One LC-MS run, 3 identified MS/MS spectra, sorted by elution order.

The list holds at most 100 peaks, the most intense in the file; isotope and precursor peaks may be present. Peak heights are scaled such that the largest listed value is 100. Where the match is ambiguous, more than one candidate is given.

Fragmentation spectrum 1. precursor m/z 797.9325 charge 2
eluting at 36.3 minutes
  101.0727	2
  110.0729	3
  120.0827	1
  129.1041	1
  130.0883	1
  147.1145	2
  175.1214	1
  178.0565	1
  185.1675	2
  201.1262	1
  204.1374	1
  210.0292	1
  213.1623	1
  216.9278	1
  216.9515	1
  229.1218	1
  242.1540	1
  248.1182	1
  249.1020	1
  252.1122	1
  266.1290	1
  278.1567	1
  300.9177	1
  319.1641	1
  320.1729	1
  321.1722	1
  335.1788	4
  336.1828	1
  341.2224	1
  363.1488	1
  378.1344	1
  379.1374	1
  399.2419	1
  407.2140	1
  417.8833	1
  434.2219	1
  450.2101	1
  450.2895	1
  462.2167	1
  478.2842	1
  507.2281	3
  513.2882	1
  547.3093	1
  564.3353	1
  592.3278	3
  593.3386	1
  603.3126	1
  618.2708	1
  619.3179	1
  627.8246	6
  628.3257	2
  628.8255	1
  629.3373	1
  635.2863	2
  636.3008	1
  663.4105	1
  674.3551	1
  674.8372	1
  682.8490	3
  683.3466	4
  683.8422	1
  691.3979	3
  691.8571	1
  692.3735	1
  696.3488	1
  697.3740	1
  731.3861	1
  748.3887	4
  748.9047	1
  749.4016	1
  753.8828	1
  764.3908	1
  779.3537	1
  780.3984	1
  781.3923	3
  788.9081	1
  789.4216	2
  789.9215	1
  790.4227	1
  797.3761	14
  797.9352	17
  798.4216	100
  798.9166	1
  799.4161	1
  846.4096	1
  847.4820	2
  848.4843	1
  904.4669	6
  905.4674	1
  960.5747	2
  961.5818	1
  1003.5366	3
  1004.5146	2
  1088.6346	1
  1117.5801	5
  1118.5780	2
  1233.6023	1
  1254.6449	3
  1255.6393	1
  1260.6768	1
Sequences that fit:
* VLQHNVGVIQGDGMK: 0.99
Fragment annotation: precursor++ 797.94 | y9 904.47 | y12++ 627.82 | y11 1117.58 | y3 335.18 | y13-NH3++ 683.35 | y13-H2O++ 682.85 | y10 1003.54 | y12 1254.64 | b5 592.33 | imm. H 110.07 | b6 691.40 | y5 507.23 | imm. Q 101.07 | y12++ isotope 628.33 | precursor-NH3++ 789.42 | b8 847.48 | a2 185.17 | y11 isotope 1118.58 | y1 147.11 | y6 635.29 | b9 960.57 | y9 isotope 905.47 | y13-NH3++ isotope 683.84 | b4 478.28 | y1-H2O 129.10 | a4 450.29 | precursor-NH3++ isotope 789.92 | b2 213.16 | b3 341.22 | y13++ 691.86 | y12 isotope 1255.64 | b12 1260.68 | internal HN 252.11 | b10 1088.63 | b7-NH3 731.39 | y2 278.16 | b8 isotope 848.48 | y4 450.21 | internal QH 266.13 | y1-NH3 130.09 | internal LQ 242.15 | precursor-NH3++ 2nd isotope 790.42 | a5 564.34 | y3 isotope 336.18 | y12++ 2nd isotope 628.83 | b9 isotope 961.58

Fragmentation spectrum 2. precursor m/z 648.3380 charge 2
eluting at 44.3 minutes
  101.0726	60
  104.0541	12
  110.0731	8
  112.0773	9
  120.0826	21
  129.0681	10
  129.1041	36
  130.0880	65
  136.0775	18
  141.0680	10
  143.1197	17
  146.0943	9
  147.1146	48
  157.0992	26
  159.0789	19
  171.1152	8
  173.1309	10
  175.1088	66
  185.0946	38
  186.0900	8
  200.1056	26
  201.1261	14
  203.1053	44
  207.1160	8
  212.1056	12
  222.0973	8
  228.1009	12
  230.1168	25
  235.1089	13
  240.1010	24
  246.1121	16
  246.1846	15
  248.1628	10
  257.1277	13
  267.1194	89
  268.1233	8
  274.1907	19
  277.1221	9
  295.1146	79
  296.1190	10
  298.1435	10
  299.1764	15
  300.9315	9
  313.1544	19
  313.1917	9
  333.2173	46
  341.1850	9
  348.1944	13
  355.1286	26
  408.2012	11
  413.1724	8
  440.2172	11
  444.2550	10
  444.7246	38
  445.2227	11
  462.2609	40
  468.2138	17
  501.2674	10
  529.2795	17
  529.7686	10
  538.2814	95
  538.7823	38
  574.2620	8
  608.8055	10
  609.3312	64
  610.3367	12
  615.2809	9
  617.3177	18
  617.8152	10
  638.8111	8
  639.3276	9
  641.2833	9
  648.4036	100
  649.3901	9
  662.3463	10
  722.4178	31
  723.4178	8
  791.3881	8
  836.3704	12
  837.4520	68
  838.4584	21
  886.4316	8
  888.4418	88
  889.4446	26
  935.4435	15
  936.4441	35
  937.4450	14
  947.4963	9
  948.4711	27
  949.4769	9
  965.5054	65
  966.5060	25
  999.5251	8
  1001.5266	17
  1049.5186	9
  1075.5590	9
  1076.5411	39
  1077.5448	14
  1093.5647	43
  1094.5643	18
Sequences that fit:
* TTQQDLFESVK: 0.99
Fragment annotation: y9-H2O++ 538.28 | y7 837.45 | a2 175.11 | y8 965.51 | y1-NH3 130.09 | y5 609.33 | imm. Q 101.07 | y1 147.11 | y3 333.22 | b2 203.11 | y9 1093.56 | y4 462.26 | y9-NH3 1076.54 | y9-H2O++ isotope 538.78 | b2-H2O 185.09 | y1-H2O 129.10 | y6 722.42 | y8-NH3 948.47 | y8 isotope 966.51 | internal TQ 230.12 | y7 isotope 838.46 | imm. F 120.08 | b3-H2O 313.15 | y9 isotope 1094.56 | y2 246.18 | y9-NH3 isotope 1077.54 | internal QQ 257.13 | internal TQ-H2O 212.11 | y5 isotope 610.34 | y4-H2O 444.26 | y8-NH3 isotope 949.48 | y9-H2O 1075.56 | y8-H2O 947.50 | precursor-H2O++ 639.33 | internal FE 277.12 | y6 isotope 723.42

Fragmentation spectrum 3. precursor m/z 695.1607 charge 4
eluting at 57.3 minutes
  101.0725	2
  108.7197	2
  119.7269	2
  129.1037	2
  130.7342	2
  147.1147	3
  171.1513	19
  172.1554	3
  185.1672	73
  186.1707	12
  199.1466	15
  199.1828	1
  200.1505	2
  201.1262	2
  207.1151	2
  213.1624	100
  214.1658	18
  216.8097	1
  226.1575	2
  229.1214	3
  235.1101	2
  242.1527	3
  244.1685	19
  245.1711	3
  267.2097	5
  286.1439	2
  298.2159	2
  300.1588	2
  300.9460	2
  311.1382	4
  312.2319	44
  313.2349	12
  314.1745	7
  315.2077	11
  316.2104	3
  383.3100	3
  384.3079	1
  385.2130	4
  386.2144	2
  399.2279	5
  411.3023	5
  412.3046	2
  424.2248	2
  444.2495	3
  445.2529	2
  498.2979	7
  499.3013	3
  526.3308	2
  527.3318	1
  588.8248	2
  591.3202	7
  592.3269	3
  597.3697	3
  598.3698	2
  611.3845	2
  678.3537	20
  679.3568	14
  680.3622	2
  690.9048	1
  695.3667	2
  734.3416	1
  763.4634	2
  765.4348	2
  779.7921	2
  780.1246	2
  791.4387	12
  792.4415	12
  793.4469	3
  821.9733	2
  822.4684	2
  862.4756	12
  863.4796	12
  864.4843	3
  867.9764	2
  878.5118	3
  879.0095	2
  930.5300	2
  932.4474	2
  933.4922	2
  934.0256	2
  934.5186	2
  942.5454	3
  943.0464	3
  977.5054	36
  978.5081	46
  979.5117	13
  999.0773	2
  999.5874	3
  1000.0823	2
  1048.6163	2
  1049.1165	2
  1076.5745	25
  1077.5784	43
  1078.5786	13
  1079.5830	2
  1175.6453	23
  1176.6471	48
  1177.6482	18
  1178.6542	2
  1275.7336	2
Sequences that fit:
* QAQILQVIQLLNNDKKPTGTVQLSK: 0.90
Fragment annotation: b3-NH3 311.14 | y16++ 878.51 | y1 147.11 | y17++ 942.55 | y17++ isotope 943.05 | y18++ isotope 999.59 | y16++ isotope 879.01 | y15++ 821.97 | y9 930.53 | y14++ 765.43 | y19++ 1048.62 | b7-H2O 763.46 | y15++ isotope 822.47 | y21+++ 779.79 | y17-NH3++ 934.03 | a1 101.07 | y1-H2O 129.10 | y21+++ isotope 780.12 | y19++ isotope 1049.12 | y18++ 2nd isotope 1000.08 | b4-NH3 424.22 | y18++ 999.08 | precursor-NH3++++ 690.90
Further peaks fit a co-eluting peptide: LVVVDALSFEAPK [z=2] - b2 213.16 | y2 244.17 | b3 312.23 | y3 315.21 | b4 411.30 | y4 444.25 | b5 526.33 | y5 591.32 | b6 597.37 | y6 678.35 | y7 791.44 | y8 862.48 | y9 977.51 | y10 1076.57 | y11 1175.65

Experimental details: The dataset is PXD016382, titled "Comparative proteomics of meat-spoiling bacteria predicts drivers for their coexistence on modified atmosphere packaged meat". Conditions of this sample: material: bacterial cells; medium: meat simulation medium; time: exponential growth phase. The sample was digested using trypsin. Note that the data were acquired on Q Exactive HF-X with HCD fragmentation.